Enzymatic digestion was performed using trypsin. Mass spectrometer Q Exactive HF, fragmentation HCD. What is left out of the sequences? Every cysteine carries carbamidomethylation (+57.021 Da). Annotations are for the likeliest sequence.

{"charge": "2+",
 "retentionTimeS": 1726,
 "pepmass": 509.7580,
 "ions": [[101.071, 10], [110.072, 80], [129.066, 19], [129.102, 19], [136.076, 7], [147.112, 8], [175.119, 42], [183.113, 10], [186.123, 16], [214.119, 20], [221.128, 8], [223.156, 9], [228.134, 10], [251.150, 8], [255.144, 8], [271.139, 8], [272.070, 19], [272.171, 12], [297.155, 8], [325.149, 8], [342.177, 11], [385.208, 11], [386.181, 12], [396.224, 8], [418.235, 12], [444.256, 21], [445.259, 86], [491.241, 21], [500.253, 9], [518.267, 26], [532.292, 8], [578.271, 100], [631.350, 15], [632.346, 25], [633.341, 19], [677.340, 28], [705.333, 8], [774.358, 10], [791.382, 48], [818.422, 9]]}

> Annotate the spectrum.
y1 = 175.119, y4 = 491.241, y5 = 578.271, y6 = 677.340, y7 = 791.382, b2 = 129.066, b3 = 228.134, b4 = 342.177, y7-NH3 = 774.358, b4-NH3 = 325.149, a2 = 101.071, internal GVN = 271.139

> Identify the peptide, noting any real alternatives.
AGVNVSGCVR (0.99)

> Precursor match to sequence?
We calculate m/z 509.7586, so the error is -1.1 ppm.

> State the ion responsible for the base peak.
The peak at m/z 578.271 is the ion y5, which here means the last 5 residues (SGCVR), charge 1+.

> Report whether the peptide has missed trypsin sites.
Missed cleavages: none.

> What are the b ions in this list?
b2, b3 and b4.